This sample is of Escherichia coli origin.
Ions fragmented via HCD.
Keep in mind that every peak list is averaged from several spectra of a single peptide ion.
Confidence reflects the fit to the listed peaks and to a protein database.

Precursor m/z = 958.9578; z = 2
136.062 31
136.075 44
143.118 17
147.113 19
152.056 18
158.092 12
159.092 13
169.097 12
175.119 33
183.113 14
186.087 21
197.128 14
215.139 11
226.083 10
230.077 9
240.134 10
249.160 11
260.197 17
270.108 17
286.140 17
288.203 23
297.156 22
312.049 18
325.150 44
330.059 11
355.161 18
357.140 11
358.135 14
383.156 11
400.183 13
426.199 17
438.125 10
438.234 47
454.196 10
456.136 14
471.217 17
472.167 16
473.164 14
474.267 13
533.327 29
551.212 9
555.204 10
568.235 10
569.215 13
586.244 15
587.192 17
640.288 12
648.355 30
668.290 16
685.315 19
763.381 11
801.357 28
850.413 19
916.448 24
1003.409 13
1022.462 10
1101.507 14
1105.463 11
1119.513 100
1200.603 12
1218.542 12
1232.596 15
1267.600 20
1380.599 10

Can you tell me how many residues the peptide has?
The peptide has 19 residues.

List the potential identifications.
LGDNADVIPGDSN(+0.98)DSSVLK (99%)

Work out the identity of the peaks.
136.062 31 ?
136.075 44 ?
143.118 17 a2
147.113 19 y1
152.056 18 ?
158.092 12 ?
159.092 13 ?
169.097 12 ?
175.119 33 ?
183.113 14 ?
186.087 21 ?
197.128 14 ?
215.139 11 ?
226.083 10 ?
230.077 9 ?
240.134 10 ?
249.160 11 ?
260.197 17 y2
270.108 17 internal PGD
286.140 17 b3
288.203 23 ?
297.156 22 ?
312.049 18 ?
325.150 44 ?
330.059 11 ?
355.161 18 ?
357.140 11 internal PGDS
358.135 14 internal GDNA
383.156 11 b4-NH3
400.183 13 b4
426.199 17 ?
438.125 10 ?
438.234 47 ?
454.196 10 b5-NH3
456.136 14 ?
471.217 17 b5
472.167 16 internal PGDSN(+0.98)
473.164 14 ?
474.267 13 ?
533.327 29 y5
551.212 9 ?
555.204 10 ?
568.235 10 b6-H2O
569.215 13 b6-NH3
586.244 15 b6
587.192 17 internal PGDSN(+0.98)D
640.288 12 ?
648.355 30 y6
668.290 16 b7-NH3
685.315 19 b7
763.381 11 y7
801.357 28 ?
850.413 19 y8
916.448 24 ?
1003.409 13 ?
1022.462 10 y10
1101.507 14 y11-H2O
1105.463 11 ?
1119.513 100 y11
1200.603 12 ?
1218.542 12 ?
1232.596 15 y12
1267.600 20 ?
1380.599 10 ?

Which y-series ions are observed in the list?
y1, y2, y5, y6, y7, y8, y10, y11 and y12.

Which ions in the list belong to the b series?
b3, b4, b5, b6 and b7.

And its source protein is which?
Voltage-gated potassium channel Kch (kch, P31069), residues 287 to 305.

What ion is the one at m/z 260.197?
You are looking at y2 at m/z 260.197, which corresponds to the last 2 residues (LK), charge 1+.